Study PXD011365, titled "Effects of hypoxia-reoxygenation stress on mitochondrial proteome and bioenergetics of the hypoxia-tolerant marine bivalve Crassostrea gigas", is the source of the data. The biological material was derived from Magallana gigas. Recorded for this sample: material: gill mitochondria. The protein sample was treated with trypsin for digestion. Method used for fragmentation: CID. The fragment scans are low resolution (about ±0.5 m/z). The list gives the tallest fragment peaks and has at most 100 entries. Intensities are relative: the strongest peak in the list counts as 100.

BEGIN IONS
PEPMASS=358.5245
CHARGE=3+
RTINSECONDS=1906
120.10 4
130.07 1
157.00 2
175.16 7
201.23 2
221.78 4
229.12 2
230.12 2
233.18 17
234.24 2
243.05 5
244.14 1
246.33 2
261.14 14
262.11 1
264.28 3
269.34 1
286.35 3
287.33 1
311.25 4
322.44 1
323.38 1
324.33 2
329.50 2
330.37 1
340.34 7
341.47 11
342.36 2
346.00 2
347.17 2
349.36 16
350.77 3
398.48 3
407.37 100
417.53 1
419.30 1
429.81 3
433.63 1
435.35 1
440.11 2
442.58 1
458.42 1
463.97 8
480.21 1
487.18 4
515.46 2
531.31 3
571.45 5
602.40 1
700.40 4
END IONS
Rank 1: FLIEEAHSK, probability 0.99
Mods: none; Elemental formula: C49H76N12O15; Intensity explained: 58%; Bond coverage: 5 of 8; Source protein: Cilia- and flagella-associated protein 52 (CGI_10026256, K1RDT2); Organism: Magallana gigas; Order not shown by the fragments: A6-K9
Interpreted peaks: y7²⁺ 407.37 | a2 233.18 | b2 261.14 | y8²⁺ 463.97 | y5 571.45 | y4²⁺ 221.78 | y6 700.40 | y6²⁺ 350.77 | y5²⁺ 286.35